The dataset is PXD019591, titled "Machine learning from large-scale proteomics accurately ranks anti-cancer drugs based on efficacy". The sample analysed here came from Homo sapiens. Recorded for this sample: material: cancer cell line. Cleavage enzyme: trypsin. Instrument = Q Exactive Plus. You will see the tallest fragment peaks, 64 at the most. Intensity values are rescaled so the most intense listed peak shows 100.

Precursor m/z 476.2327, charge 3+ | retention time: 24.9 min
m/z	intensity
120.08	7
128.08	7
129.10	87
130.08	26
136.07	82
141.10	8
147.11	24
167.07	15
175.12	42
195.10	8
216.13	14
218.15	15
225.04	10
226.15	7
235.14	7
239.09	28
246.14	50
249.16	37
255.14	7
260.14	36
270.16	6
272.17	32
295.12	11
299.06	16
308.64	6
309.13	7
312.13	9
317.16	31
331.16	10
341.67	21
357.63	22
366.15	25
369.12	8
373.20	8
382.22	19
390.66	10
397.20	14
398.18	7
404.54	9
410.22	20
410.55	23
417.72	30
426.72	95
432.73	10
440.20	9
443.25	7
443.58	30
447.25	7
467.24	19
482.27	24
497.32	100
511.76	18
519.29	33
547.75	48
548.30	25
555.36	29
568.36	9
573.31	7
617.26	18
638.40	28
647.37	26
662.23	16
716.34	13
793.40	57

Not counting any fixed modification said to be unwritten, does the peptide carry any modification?
Yes; phosphorylation on S3.

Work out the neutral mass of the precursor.
1425.676 Da, obtained as 3 × (m/z − 1.00728).

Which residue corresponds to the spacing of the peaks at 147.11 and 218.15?
The distance between the peaks is 71.04, which fits the residue mass of alanine (A), 71.04.

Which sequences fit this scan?
  RVS[Phospho]GHYVTSAAAK | 0.99

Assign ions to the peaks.
b2-NH3++ = 120.08; y1-H2O = 129.10; y1-NH3 = 130.08; Y immonium = 136.07; y1 = 147.11; y2 = 218.15; b5-H3PO4++ = 260.14; b5++ = 309.13; b6-H3PO4++ = 341.67; b4-H3PO4 = 382.22; b6++ = 390.66; b7++ = 440.20; parent-H3PO4+++ = 443.58; y5 = 447.25; y6 = 548.30; b5 = 617.26; y7 = 647.37; y8-NH3 = 793.40

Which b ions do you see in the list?
b5, b6 and b7.